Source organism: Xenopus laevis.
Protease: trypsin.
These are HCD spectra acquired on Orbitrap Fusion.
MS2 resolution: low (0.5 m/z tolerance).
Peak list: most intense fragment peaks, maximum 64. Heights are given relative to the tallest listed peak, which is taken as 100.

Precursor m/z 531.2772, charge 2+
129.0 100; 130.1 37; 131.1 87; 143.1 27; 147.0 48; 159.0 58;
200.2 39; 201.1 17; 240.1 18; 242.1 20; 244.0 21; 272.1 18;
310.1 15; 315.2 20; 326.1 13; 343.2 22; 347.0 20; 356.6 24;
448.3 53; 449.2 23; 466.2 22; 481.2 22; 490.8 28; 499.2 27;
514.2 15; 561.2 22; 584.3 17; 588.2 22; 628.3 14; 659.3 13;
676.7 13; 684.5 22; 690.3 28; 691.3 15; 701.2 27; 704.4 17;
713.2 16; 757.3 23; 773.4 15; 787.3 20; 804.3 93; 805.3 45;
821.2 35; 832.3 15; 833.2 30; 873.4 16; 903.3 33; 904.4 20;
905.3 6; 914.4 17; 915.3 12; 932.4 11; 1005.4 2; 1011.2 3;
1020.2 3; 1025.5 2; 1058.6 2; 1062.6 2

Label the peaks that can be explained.
y1 = 147.0, y3 = 347.0, y5 = 561.2, y6 = 690.3, y7 = 804.3, y8 = 903.3, b2 = 159.0, y1-H2O = 129.0, y7-NH3 = 787.3, a2 = 131.1, y6 isotope = 691.3, y7 isotope = 805.3, y8 isotope = 904.4

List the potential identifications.
SAVNELTAEK
Confidence in the match: 99%
Runners-up: none found

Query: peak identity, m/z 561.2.
m/z 561.2 corresponds to y5, i.e. the last 5 residues (LTAEK), charge 1+.

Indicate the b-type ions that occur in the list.
b2.

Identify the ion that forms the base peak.
That peak, m/z 129.0, is y1-H2O: the last residue (K), charge 1+ after loss of water.

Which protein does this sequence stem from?
DNA repair protein RAD50.L (rad50.L, A0A1L8GXM0), residues 865 to 874.